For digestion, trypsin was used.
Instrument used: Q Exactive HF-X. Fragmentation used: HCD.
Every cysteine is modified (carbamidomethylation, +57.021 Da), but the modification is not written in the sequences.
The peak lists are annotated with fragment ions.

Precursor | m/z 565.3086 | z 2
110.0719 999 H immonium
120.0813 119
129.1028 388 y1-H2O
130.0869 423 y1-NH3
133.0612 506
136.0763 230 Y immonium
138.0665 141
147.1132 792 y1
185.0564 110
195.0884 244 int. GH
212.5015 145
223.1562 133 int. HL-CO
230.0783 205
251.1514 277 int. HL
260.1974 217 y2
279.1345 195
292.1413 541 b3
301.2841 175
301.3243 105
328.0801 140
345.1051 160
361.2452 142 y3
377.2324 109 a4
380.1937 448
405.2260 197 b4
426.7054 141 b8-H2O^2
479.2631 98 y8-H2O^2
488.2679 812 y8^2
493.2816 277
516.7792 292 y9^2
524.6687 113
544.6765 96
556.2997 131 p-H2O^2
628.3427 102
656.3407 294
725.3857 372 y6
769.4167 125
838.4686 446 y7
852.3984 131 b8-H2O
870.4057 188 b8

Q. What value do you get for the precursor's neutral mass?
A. Computed: 1128.603 Da. Method: (m/z − 1.00728) × 2.

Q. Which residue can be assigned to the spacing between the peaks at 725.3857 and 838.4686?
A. With a residue mass of 113.0841, leucine or isoleucine (L/I) matches the gap of 113.0829.

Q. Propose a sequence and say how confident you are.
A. PGHLNSYTIK - near certain, 99%